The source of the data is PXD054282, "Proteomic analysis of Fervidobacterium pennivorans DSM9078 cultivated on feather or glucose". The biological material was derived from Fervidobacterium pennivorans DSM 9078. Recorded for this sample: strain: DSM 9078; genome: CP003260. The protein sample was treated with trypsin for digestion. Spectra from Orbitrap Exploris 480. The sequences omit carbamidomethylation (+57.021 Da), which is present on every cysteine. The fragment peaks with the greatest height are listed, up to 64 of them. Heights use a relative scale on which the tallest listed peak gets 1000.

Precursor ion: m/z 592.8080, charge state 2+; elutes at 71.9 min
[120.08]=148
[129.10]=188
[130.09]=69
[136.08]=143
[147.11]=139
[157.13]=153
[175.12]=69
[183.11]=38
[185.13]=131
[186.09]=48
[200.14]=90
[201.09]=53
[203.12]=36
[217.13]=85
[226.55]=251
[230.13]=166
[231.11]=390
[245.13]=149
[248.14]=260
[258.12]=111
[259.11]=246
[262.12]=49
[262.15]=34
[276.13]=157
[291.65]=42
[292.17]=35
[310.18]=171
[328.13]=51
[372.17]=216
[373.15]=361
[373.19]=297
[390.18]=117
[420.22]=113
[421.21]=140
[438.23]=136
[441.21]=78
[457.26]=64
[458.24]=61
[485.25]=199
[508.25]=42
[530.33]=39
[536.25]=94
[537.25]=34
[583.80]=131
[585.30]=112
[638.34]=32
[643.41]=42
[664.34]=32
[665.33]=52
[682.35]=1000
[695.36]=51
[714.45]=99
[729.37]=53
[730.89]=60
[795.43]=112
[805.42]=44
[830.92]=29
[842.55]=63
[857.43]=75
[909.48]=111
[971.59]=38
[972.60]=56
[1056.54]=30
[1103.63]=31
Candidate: QFNIPFQYK (99%)
Monoisotopic mass: 1183.6026 Da; Error: -1.0 ppm; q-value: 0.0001; Organism: Fervidobacterium pennivorans; Precursor neutral mass: 1183.601 Da; Order not shown by the fragments: none
Annotated peaks: {"y1": 147.11, "y2": 310.18, "y3": 438.23, "y4": 585.30, "y5": 682.35, "y7": 909.48, "y8": 1056.54, "b2": 276.13, "b3": 390.18, "y1-18": 129.10, "y1-17": 130.09, "y2-18": 292.17, "y3-18": 420.22, "y3-17": 421.21, "y5-17": 665.33, "b2-18": 258.12, "b2-17": 259.11, "b3-18": 372.17, "b3-17": 373.15, "b4-18": 485.25, "b6-18": 729.37, "b7-18": 857.43, "a2": 248.14, "prec-18^2": 583.80, "int PF-28": 217.13, "int PF": 245.13, "int FN": 262.12, "int PFQY": 536.25, "Imm-F": 120.08, "Imm-Y": 136.08}